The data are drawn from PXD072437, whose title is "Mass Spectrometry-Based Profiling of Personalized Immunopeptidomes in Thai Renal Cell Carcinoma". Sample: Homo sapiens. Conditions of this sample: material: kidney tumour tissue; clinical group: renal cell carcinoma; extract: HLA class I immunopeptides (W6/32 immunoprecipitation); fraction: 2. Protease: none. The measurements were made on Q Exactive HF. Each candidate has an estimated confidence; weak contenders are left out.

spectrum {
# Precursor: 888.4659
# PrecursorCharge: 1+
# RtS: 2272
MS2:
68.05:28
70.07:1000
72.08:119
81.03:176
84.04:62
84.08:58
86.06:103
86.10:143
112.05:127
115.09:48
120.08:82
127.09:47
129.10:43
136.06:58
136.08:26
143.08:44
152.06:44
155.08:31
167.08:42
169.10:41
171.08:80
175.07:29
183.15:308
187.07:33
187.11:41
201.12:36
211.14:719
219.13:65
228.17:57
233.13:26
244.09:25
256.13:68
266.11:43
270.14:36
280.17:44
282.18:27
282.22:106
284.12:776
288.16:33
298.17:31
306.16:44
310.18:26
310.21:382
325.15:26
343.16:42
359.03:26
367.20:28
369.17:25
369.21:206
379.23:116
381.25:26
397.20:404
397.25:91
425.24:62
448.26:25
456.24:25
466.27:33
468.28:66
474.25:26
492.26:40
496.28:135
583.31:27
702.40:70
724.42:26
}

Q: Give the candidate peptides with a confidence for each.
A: DAPLVSSSL
How sure: almost certain, 99%
Runners-up: -

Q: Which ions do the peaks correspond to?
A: 70.07 imm. P, 72.08 imm. V, 86.10 imm. L/I, 169.10 internal-AP, 175.07 internal-SS, 183.15 internal-PL-CO, 187.07 b2, 187.11 internal-VS, 201.12 y2-H2O, 211.14 internal-PL, 219.13 y2, 256.13 a3, 282.18 internal-APL, 284.12 b3, 288.16 y3-H2O, 306.16 y3, 310.21 internal-PLV, 369.21 a4, 381.25 internal-APLV, 397.20 b4, 397.25 internal-PLVS, 468.28 a5, 474.25 y5-H2O, 492.26 y5, 496.28 b5, 583.31 b6, 702.40 y7